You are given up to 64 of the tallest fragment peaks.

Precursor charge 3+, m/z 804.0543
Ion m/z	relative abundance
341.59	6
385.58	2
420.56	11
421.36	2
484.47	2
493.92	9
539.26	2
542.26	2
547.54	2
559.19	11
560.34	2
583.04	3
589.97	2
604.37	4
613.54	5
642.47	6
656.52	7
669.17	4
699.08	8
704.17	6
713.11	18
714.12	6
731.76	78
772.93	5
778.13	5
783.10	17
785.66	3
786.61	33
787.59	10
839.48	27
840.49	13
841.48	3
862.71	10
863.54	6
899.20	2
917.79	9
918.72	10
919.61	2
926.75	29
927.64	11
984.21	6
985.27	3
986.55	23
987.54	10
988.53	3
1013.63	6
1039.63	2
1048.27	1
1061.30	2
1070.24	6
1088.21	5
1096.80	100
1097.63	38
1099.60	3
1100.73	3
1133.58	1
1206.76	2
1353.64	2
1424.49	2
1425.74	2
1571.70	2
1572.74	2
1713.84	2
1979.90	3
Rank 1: M[+15.9949]APQDQPHENFIFPEEVLPR
Posterior probability: 0.99
Close rivals: none close
Modifications: oxidation on M1 | Molecular formula: C108H160N28O33S | Calculated mass: 2409.1423 Da | Precursor error: -0.5 ppm | Intensity explained: 69% | Bond coverage: 13 of 19 | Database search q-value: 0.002 | Protein: Photosystem II D2 protein (psbD, P09192) | Termini: one end was not made by the enzyme | Order not fixed by the main ion series: M1-A2, P7-N10, P14-E15, P19-R20
Ion assignments: y4+ at 484.47 | y5+ at 613.54 | y7+ at 839.48 | y7++ at 420.56 | y8+ at 986.55 | y8++ at 493.92 | y9+ at 1099.60 | y14++ at 862.71 | y15++ at 926.75 | y16++ at 984.21 | y17+++ at 699.08 | y18++ at 1096.80 | y18+++ at 731.76 | b5+ at 559.19 | b10++ at 583.04 | b12+ at 1424.49 | b12++ at 713.11 | b13+ at 1571.70 | b13++ at 786.61 | b17++ at 1013.63 | b18++ at 1070.24 | b6-H2O+ at 669.17 | y15-H2O++ or y15-NH3++ at 917.79 | b5+ isotope at 560.34 | y7+ isotope at 840.49 | y8+ isotope at 987.54

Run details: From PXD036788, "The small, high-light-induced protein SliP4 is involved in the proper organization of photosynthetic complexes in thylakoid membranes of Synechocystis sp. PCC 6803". This one is from Synechocystis sp. PCC 6803. Proteins were digested with trypsin. The experiment used LTQ Orbitrap Velos as its mass spectrometer. Fragments were measured at unit resolution, so match them within 0.5 m/z.